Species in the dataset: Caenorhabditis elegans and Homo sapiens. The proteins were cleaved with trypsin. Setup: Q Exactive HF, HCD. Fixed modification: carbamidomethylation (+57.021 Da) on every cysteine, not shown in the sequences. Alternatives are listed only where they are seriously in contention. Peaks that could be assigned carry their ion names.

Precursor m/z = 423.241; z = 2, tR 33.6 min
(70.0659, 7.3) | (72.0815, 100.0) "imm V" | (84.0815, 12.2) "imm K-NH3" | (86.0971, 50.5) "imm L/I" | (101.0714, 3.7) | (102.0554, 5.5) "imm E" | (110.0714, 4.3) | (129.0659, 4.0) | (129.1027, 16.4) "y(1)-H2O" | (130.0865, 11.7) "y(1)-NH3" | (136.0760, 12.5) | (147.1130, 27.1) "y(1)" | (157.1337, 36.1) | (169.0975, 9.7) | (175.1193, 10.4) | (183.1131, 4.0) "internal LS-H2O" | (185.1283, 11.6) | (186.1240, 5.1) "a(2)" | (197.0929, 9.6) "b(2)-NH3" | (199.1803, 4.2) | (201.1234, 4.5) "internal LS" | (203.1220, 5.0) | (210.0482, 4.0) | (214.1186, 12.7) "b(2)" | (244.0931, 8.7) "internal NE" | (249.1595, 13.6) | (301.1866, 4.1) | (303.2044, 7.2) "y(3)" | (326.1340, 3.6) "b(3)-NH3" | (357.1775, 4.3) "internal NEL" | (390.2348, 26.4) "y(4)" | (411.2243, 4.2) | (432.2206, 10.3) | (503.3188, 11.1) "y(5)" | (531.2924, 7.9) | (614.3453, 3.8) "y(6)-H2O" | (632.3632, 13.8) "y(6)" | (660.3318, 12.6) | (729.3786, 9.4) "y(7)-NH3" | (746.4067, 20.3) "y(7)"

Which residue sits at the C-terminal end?
Lysine, K.

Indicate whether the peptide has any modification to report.
No modifications to list.

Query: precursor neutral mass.
844.467 Da. Working: subtract the proton mass 1.00728 from the m/z, then multiply by 2.

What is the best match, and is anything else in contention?
1. VNELSGVK [very high]